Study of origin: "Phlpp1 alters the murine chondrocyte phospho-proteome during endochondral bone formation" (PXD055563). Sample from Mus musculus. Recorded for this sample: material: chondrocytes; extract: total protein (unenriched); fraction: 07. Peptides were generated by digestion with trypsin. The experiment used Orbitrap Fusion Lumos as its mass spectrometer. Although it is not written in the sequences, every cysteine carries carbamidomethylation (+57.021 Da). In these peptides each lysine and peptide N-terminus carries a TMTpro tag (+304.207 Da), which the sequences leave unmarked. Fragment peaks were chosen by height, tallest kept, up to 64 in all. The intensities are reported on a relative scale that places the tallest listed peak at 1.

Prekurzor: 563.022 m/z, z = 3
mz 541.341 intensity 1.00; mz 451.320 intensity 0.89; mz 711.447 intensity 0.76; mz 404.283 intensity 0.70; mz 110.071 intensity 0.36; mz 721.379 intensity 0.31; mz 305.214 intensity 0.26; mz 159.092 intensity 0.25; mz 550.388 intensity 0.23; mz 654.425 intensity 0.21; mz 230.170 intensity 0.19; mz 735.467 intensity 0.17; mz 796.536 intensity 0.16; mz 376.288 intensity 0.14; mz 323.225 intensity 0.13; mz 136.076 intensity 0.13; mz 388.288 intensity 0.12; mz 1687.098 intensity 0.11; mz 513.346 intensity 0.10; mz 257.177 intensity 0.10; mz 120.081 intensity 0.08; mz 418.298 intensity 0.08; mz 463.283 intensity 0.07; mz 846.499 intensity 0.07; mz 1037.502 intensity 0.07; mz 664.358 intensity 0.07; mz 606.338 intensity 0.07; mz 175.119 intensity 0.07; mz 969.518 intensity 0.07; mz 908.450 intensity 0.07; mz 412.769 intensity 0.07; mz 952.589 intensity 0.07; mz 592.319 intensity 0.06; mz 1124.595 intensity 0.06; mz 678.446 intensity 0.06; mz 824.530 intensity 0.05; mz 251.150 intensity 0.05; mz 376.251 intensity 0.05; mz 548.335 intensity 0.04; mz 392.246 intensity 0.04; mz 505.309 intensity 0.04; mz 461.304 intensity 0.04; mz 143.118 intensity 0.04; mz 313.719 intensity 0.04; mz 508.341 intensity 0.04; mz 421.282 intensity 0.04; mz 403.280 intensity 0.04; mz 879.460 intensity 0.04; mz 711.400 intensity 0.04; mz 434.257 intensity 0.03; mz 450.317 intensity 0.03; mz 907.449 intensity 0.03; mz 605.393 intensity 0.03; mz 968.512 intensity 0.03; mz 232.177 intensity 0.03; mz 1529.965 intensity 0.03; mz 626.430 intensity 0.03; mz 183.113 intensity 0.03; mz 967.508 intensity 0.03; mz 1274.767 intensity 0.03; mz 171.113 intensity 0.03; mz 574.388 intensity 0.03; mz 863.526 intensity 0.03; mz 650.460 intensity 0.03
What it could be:
1. VHLGLQGNLK (very high)
Modifications: only the fixed ones | Molecular formula: C64[13C]14H133N17[15N]4O19 | Monoisotopic mass: 1686.0438 Da | Explained intensity: 63% | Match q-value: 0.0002 | Source protein: Eukaryotic translation initiation factor 2D (Eif2d, Q61211) | Taxon: Mus musculus | Order not shown by the fragments: N8-L9
Assigned peaks:
ion	m/z
y1	451.320
y3	678.446
y4	735.467
y5	863.526
b1	404.283
b2	541.341
b3	654.425
b4	711.447
b5	824.530
b5^2	412.769
b6	952.589
b7^2	505.309
y5-NH3	846.499
a1	376.288
a2	513.346
a3	626.430
a5	796.536
int(LG-CO)	143.118
int(LG)	171.113
int(HL)	251.150
Imm-H	110.071
cleaved tag	305.214